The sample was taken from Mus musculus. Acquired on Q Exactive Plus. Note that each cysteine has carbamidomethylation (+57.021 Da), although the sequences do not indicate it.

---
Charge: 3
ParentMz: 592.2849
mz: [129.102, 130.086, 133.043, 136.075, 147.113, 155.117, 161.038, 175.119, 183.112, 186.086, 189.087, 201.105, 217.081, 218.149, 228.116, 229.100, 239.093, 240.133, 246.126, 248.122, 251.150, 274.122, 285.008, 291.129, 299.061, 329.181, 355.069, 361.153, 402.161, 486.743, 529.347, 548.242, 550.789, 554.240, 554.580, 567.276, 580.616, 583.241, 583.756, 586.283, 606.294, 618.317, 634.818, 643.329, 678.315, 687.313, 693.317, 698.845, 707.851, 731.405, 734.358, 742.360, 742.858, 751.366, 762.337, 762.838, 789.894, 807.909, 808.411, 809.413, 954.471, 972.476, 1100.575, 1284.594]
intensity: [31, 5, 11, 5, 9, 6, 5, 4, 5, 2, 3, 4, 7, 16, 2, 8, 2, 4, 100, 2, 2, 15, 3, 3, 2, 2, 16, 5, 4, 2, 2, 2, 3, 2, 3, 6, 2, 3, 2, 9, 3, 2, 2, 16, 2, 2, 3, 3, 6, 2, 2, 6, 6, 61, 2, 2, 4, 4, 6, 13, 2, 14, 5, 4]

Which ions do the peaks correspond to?
129.102  y1-H2O
130.086  y1-NH3
133.043  a1
136.075  imm Y
147.113  y1
186.086  int GQ
189.087  int SE-CO
217.081  int SE
218.149  y2
246.126  a2
274.122  b2
329.181  y3-H2O
361.153  b3
402.161  int SEGQ
486.743  y9++
550.789  y10++
567.276  y5
586.283  prec-H2O+++
634.818  y12-NH3++
643.329  y12++
698.845  y13-H2O++
707.851  y13++
742.360  y14-H2O++
742.858  y14-NH3++
751.366  y14++
807.909  y15++
808.411  y15++ iso1
809.413  y8
954.471  y9-H2O
972.476  y9
1100.575  y10

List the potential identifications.
CISEGQKYGGKGYEAK
Confidence: 99%

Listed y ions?
y1, y2, y5, y8, y9, y10, y12, y13, y14 and y15.

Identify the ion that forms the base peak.
The m/z 246.126 peak is a2, meaning the first 2 residues (CI), charge 1+, minus CO.